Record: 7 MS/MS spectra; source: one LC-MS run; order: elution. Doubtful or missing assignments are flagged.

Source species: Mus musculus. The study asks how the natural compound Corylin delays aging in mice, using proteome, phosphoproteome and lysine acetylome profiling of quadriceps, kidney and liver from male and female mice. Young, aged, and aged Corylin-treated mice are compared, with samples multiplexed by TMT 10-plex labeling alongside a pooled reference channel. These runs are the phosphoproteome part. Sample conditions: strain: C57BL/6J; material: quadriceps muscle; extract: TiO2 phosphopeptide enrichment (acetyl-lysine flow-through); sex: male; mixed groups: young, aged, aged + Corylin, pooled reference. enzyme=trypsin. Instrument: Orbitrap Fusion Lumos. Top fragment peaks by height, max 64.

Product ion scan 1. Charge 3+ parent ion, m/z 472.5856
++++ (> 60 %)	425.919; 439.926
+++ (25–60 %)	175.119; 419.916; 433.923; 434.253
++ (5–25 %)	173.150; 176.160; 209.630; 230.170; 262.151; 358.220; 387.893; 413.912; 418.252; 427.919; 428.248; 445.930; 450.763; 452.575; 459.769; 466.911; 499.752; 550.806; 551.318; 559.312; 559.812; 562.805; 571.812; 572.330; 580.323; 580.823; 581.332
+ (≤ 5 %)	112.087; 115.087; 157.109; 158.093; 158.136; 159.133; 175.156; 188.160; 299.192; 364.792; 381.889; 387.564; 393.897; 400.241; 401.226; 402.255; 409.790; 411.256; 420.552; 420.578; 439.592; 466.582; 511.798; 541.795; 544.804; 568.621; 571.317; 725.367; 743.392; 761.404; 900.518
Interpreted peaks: 112.09 [immonium R-NH3] | 157.11 [y1-H2O] | 158.09 [y1-NH3] | 175.12 [y1] | 209.63 [y3++] | 230.17 [tag ion] | 400.24 [y3-H2O] | 401.23 [y3-NH3] | 418.25 [y3] | 439.93 [precursor-H3PO4+++] | 450.76 [b4-H3PO4++] | 466.58 [precursor-H2O+++] | 466.91 [precursor-NH3+++] | 499.75 [b4++] | 572.33 [b6-H3PO4++] | 900.52 [b4-H3PO4]
Likeliest peptide: [+229.1629]-S[+79.9663]K[+229.1629]EDSRR (prob. 80%)

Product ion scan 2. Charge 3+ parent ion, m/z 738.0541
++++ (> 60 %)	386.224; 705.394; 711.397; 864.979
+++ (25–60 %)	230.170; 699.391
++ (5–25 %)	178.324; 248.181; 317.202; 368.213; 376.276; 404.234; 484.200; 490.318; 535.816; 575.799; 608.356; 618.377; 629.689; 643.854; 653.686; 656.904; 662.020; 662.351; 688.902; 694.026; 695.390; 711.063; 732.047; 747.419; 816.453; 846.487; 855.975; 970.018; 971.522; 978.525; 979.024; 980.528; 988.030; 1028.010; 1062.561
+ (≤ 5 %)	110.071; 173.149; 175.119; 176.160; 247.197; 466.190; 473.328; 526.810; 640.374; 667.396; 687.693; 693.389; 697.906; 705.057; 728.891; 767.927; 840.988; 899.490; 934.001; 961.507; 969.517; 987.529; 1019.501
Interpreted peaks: 230.17 [tag ion] | 317.20 [b1] | 376.28 [y1] | 386.22 [b2-H3PO4] | 466.19 [b2-H2O] | 484.20 [b2] | 490.32 [y2] | 526.81 [b6-H3PO4++] | 575.80 [b6++] | 618.38 [y3] | 667.40 [internal PPK[+229.1629]D] | 705.39 [precursor-H3PO4+++] | 732.05 [precursor-H2O+++] | 747.42 [y4] | 767.93 [y9++] | 816.45 [y10++] | 846.49 [y5] | 855.98 [y11-H2O++] | 864.98 [y11++] | 899.49 [y12-H3PO4++] | 1062.56 [y7]
Likeliest peptide: [+229.1629]-SS[+79.9663]PPK[+229.1629]DSEVEQNK[+229.1629] (prob. 99%)

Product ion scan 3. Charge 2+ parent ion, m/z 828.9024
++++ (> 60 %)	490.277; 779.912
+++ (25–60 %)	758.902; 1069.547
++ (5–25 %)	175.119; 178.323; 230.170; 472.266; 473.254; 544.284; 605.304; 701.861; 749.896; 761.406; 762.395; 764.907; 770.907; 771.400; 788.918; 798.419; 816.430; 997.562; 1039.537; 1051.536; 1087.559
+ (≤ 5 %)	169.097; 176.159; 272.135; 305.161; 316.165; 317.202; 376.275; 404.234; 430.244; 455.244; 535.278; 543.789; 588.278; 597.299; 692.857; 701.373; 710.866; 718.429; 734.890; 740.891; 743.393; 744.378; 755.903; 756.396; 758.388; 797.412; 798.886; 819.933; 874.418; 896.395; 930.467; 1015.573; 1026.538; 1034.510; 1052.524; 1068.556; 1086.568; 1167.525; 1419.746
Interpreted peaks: 169.10 [internal PA] | 175.12 [y1] | 230.17 [tag ion] | 272.14 [internal DR] | 305.16 [y2-NH3] | 316.17 [internal PAF] | 317.20 [b1] | 404.23 [b2] | 472.27 [y4-H2O] | 473.25 [b3-H3PO4] | 490.28 [y4] | 535.28 [b8-H3PO4++] | 543.79 [y9++] | 588.28 [y5-NH3] | 597.30 [internal PLDRD] | 605.30 [y5] | 692.86 [b11-H3PO4++] | 743.39 [y6-H2O] | 744.38 [y6-NH3] | 761.41 [y6] | 779.91 [precursor-H3PO4++] | 798.42 [b6-H3PO4] | 896.40 [b6] | 1068.56 [y9-H2O] | 1069.55 [b8-H3PO4] | 1086.57 [y9] | 1167.53 [b8]
Likeliest peptide: [+229.1629]-SSS[+79.9663]PLDRDPAFR (prob. 99%)

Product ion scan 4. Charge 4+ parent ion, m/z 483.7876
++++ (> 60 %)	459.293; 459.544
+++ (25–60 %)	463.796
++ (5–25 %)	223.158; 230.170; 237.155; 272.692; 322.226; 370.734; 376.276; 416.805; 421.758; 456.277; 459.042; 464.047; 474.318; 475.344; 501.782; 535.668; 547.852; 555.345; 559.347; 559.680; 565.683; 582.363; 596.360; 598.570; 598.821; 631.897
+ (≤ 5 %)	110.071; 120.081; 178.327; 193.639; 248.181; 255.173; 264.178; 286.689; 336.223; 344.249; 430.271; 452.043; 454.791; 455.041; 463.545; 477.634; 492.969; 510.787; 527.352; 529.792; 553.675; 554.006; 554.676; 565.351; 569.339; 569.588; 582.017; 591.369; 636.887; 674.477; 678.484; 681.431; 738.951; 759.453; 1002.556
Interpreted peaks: 120.08 [immonium F] | 193.64 [b1++] | 230.17 [tag ion] | 237.16 [b2++] | 286.69 [b3++] | 336.22 [b4++] | 370.73 [b5-H3PO4++] | 376.28 [y1] | 416.81 [y3++] | 456.28 [b2-NH3] | 459.29 [precursor-H3PO4++++] | 459.54 [precursor-H3PO4++++ iso1] | 474.32 [y4++] | 475.34 [y2] | 501.78 [b7-H3PO4++] | 547.85 [y5++] | 555.35 [b3-NH3] | 582.36 [y6-H3PO4++] | 631.90 [y7-H3PO4++] | 681.43 [y8-H3PO4++] | 1002.56 [b7-H3PO4]
Likeliest peptide: [+229.1629]-RSVVS[+79.9663]FDK[+229.1629]VK[+229.1629] (prob. 99%)

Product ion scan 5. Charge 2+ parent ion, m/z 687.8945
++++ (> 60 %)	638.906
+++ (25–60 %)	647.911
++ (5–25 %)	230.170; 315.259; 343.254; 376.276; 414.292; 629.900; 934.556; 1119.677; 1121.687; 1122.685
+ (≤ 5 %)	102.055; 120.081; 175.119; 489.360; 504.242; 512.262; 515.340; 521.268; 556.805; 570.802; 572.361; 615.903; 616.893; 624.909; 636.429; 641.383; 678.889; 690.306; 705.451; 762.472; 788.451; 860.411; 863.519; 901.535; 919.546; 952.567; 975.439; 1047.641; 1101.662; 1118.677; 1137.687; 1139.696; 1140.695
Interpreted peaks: 120.08 [immonium F] | 230.17 [tag ion] | 315.26 [a1] | 343.25 [b1] | 376.28 [y1] | 414.29 [b2] | 489.36 [y2] | 515.34 [b3] | 572.36 [b4] | 636.43 [y3] | 638.91 [precursor-H3PO4++] | 641.38 [b5-H3PO4] | 678.89 [precursor-H2O++] | 705.45 [y4-H3PO4] | 762.47 [y5-H3PO4] | 788.45 [b6-H3PO4] | 863.52 [y6-H3PO4] | 901.54 [b7-H3PO4] | 934.56 [y7-H3PO4]
Likeliest peptide: [+229.1629]-IATGS[+79.9663]FLK[+229.1629] (prob. 99%)

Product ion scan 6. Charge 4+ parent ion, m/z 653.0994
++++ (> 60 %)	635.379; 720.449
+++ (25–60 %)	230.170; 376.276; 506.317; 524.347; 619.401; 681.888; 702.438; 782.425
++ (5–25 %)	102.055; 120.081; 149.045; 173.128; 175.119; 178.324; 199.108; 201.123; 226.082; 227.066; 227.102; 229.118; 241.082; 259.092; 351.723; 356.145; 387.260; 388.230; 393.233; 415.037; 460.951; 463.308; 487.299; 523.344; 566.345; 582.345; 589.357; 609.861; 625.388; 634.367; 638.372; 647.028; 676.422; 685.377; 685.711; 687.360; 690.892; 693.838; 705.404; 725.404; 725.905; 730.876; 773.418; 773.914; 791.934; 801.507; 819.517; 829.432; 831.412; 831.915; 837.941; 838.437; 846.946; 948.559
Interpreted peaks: 102.06 [immonium E] | 120.08 [immonium F] | 173.13 [internal TV-CO] | 175.12 [y1] | 201.12 [internal TV] | 229.12 [internal VE] | 230.17 [tag ion] | 388.23 [y3] | 393.23 [b1] | 487.30 [y4] | 506.32 [b2] | 566.35 [y8-H3PO4++] | 609.86 [y9-H3PO4++] | 619.40 [b3] | 634.37 [y5] | 638.37 [y10-H3PO4++] | 681.89 [y11-H3PO4++] | 687.36 [y10++] | 702.44 [b4-H2O] | 705.40 [y6] | 720.45 [b4] | 725.40 [y12-H3PO4++] | 725.91 [y12-H3PO4++ iso1] | 730.88 [y11++] | 782.43 [y13-H3PO4++] | 801.51 [b5-H2O] | 819.52 [b5] | 831.41 [y13++] | 831.92 [y13++ iso1] | 846.95 [y14-H3PO4++] | 948.56 [b6]
Likeliest peptide: [+229.1629]-YILTVENSSGSK[+229.1629]S[+79.9663]AFVNVR (prob. 90%) / [+229.1629]-YILTVENSSGS[+79.9663]K[+229.1629]SAFVNVR (prob. 5%)
These differ only in where the modification sits.

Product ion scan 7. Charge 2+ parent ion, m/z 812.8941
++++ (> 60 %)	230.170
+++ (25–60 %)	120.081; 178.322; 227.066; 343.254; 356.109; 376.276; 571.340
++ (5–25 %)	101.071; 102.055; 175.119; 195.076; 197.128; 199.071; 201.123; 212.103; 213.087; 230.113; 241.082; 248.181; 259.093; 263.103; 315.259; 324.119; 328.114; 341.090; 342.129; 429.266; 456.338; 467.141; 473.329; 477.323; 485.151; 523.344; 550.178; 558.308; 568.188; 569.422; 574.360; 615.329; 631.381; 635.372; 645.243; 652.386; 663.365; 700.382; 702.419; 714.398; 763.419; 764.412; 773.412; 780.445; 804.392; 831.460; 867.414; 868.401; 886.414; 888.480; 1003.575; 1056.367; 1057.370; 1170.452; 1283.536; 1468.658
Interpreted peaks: 120.08 [immonium F] | 175.12 [y1] | 230.17 [tag ion] | 315.26 [a1] | 343.25 [b1] | 456.34 [b2] | 569.42 [b3] | 645.24 [y4-NH3] | 1056.37 [y8]
Likeliest peptide: [+229.1629]-LILSAC[+45.9877]SPY[+79.9663]FR (prob. 75%) / [+229.1629]-LILSAC[+45.9877]S[+79.9663]PYFR (prob. 5%) / [+229.1629]-LILS[+79.9663]AC[+45.9877]SPYFR (prob. 5%)
These differ only in where the modification sits.